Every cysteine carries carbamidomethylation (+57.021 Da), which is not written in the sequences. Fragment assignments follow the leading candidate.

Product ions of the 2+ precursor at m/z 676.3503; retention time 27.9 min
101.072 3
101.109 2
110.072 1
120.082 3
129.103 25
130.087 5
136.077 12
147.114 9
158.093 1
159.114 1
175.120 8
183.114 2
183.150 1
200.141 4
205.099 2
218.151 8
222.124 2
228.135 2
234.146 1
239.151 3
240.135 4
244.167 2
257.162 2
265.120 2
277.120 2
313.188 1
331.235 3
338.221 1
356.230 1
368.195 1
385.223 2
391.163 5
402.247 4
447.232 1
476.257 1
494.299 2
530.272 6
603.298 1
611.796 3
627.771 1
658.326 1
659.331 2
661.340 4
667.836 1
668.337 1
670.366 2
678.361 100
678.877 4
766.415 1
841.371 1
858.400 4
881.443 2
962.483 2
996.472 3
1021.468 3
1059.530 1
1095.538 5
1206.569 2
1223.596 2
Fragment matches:
- y1 +K, 147.114
- y2 +A, 218.151
- y3 +L, 331.235
- y4 +Y, 494.299
- y7 +NSA, 766.415
- y8 +D, 881.443
- y9 +D, 996.472
- y10 +V, 1095.538
- y11 +Q, 1223.596
- b2 +KQ, 257.162
- b3 +V, 356.230
- b8, 858.400
- b9 +Y, 1021.468
- b11^2+ +LA, 603.298
- y1-H2O, 129.103
- y1-NH3, 130.087
- y2-H2O, 200.141
- y11-NH3, 1206.569
- b2-H2O, 239.151
- b2-NH3, 240.135
- b3-H2O, 338.221
- b8-NH3, 841.371
- a1, 101.109
- p-NH3^2+, 667.836
- immonium Q, 101.072
- immonium Y, 136.077
- p-NH3^2+ M+1, 668.337
Match: KQVDDNSAYLAK (secure)
Molecular formula: C58H94N16O21
Theoretical neutral mass: 1350.6779 Da
Species: Candida albicans
Precursor neutral mass: 1350.686 Da
Residues the ladder does not order: N6-A8

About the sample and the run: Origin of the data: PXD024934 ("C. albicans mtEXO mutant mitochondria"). Species: Candida albicans. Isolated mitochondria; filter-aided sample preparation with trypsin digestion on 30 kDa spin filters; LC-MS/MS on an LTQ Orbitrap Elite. Recorded for this sample: material: isolated mitochondria; extract: FASP trypsin digest. Proteins were digested with trypsin. Fragmentation by HCD; spectra measured on LTQ Orbitrap Elite.